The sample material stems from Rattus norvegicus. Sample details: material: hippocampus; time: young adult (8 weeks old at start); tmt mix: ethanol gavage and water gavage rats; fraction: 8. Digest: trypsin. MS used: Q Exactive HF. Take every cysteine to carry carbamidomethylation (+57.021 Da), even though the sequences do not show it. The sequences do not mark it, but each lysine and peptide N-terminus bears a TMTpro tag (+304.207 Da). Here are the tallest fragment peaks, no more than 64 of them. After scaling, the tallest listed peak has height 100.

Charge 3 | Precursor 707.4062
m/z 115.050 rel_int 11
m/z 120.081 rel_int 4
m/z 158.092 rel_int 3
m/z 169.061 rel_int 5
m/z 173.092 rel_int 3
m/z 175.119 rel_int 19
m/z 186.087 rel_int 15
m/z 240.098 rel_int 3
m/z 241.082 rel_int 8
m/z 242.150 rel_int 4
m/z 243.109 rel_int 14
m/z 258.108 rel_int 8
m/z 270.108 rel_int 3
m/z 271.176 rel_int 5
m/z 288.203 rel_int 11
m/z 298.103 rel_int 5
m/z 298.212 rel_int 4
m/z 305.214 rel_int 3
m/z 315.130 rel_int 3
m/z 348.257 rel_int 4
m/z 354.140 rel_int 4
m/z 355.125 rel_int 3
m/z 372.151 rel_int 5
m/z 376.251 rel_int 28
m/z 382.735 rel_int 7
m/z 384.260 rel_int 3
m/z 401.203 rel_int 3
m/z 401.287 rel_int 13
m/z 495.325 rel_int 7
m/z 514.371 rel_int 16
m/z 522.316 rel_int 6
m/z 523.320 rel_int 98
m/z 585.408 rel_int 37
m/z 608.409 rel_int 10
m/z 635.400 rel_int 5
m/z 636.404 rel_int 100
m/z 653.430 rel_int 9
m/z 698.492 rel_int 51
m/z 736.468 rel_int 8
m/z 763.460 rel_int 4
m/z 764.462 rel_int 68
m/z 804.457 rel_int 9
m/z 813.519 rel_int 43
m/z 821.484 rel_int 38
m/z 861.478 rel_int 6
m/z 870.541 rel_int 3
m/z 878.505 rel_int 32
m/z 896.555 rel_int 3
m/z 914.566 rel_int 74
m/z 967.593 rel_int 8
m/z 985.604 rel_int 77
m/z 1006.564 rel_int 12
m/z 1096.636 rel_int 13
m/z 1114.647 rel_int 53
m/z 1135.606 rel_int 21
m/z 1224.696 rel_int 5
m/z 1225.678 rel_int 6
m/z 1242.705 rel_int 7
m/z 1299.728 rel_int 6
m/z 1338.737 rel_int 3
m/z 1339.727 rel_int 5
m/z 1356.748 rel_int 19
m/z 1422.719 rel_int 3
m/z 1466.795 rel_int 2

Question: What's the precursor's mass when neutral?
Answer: A neutral mass of 2119.197 Da follows from (m/z − 1.00728) × 3.

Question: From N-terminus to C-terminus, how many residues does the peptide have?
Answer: The peptide has 17 residues.

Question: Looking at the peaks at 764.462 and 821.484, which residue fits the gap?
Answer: The spacing comes out at 57.022. That corresponds to glycine (G), residue mass 57.021.

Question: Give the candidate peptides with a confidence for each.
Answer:
  AFLQGGQEATDIALLLR 99%

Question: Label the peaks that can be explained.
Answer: 175.119 -> y1, 288.203 -> y2, 401.287 -> y3, 514.371 -> y4, 585.408 -> y5, 698.492 -> y6, 813.519 -> y7, 914.566 -> y8, 985.604 -> y9, 1114.647 -> y10, 1242.705 -> y11, 1299.728 -> y12, 1356.748 -> y13, 376.251 -> b1, 523.320 -> b2, 636.404 -> b3, 764.462 -> b4, 821.484 -> b5, 878.505 -> b6, 1006.564 -> b7, 1135.606 -> b8, 1422.719 -> b11, 158.092 -> y1-NH3, 271.176 -> y2-NH3, 384.260 -> y3-NH3, 896.555 -> y8-H2O, 967.593 -> y9-H2O, 1096.636 -> y10-H2O, 1224.696 -> y11-H2O, 1225.678 -> y11-NH3, 1338.737 -> y13-H2O, 1339.727 -> y13-NH3, 1466.795 -> y14-H2O, 804.457 -> b5-NH3, 861.478 -> b6-NH3, 348.257 -> a1, 495.325 -> a2, 608.409 -> a3, 736.468 -> a4, 115.050 -> GG internal, 173.092 -> AT internal, 186.087 -> QG internal, 240.098 -> QE-H2O internal, 242.150 -> LQ internal, 243.109 -> QGG internal, 258.108 -> QE internal, 298.212 -> IAL internal, 315.130 -> GQE internal, 372.151 -> GGQE internal, 401.203 -> ATDI internal, 120.081 -> imm. F, 305.214 -> intact tag

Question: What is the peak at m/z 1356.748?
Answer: Ion y13 is the peak at m/z 1356.748: the last 13 residues (GGQEATDIALLLR), charge 1+.

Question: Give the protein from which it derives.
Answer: Dynactin subunit 1 (Dctn1, P28023), residues 768 to 784; the same sequence is also encoded elsewhere (other genes: 1).

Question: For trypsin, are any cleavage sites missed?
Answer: Count: 0.